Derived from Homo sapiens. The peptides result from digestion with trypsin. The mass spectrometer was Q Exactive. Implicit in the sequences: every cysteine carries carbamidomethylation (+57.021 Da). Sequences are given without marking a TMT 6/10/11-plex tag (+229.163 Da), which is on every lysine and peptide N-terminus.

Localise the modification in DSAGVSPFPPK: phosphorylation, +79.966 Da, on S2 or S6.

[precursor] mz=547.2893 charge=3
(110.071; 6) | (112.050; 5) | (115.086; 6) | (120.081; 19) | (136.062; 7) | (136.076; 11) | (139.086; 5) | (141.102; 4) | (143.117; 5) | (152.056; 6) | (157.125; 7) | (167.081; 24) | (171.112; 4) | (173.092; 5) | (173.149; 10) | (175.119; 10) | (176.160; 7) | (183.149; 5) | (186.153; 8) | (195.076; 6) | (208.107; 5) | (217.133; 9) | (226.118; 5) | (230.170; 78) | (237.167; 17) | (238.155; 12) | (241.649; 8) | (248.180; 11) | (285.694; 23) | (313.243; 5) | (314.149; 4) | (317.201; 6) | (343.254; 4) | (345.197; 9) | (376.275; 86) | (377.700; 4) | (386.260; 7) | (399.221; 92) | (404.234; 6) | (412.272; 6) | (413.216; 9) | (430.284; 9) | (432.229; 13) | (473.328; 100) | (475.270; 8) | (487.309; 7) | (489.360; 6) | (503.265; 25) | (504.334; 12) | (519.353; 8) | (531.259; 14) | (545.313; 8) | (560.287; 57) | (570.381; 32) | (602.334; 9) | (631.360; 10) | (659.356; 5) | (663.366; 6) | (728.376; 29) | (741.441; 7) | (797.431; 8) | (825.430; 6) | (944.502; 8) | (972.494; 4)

The evidence from b2+ at 432.229, b3+ at 503.265 and b4+ at 560.287 fits S6 and not S2. The modification resides on S6; written in full, DSAGVS[Phospho]PFPPK.

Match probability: 0.99
Assignments: y2+ = 473.328, y1+ = 376.275, intact tag = 230.170, b4+ = 560.287, y3+ = 570.381, b6-H3PO4+ = 728.376, b3+ = 503.265, y3++ = 285.694, imm F = 120.081, y2++ = 237.167, b2+ = 432.229, a5+ = 631.360, b1+ = 345.197, a3+ = 475.270, a2+ = 404.234, b7-H3PO4+ = 825.430, a1+ = 317.201, b5+ = 659.356, b8-H3PO4+ = 972.494